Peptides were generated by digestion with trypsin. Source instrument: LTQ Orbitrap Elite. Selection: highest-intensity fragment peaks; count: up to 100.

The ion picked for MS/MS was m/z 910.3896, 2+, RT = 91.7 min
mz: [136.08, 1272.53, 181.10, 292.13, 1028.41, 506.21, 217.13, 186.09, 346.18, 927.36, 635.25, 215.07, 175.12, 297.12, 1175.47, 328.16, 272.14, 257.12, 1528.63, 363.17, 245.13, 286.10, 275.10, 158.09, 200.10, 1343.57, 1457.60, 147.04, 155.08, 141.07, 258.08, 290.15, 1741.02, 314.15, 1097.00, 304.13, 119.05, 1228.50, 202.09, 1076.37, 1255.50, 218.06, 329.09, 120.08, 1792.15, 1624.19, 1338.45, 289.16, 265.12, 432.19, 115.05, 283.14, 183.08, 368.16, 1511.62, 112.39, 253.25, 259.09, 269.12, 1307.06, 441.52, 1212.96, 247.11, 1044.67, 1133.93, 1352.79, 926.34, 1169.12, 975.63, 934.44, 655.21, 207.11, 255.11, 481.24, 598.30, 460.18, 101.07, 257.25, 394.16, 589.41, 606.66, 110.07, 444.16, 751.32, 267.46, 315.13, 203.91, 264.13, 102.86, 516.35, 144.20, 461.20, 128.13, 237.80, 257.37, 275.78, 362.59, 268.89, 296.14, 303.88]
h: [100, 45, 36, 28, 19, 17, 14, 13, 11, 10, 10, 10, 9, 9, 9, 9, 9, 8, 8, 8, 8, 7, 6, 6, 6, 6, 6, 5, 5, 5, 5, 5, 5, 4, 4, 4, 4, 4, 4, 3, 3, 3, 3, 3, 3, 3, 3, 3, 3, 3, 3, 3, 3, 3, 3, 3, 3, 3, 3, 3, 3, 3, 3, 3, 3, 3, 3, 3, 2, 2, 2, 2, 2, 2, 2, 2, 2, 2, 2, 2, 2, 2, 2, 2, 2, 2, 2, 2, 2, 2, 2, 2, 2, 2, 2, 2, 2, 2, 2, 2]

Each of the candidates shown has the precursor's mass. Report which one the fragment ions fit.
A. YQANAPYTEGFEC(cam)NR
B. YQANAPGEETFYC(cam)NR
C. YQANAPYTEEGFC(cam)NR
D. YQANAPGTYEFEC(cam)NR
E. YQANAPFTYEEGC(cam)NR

Answer: E, YQANAPFTYEEGC(cam)NR.

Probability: 99%
Labelled peaks:
175.12 y1
289.16 y2
506.21 y4
635.25 y5
927.36 y7
1028.41 y8
1175.47 y9
1272.53 y10
1343.57 y11
1457.60 y12
1528.63 y13
292.13 b2
363.17 b3
158.09 y1-17
272.14 y2-17
1255.50 y10-17
1511.62 y13-17
275.10 b2-17
460.18 b4-17
264.13 a2
186.09 internal AN
200.10 internal QA
217.13 internal PF-28
218.06 internal GC(cam)
245.13 internal PF
247.11 internal TY-18
257.12 internal ANA
259.09 internal EE
265.12 internal TY
283.14 internal NAP
314.15 internal QAN
328.16 internal PFT-18
346.18 internal PFT
394.16 internal TYE
101.07 immonium Q
120.08 immonium F
136.08 immonium Y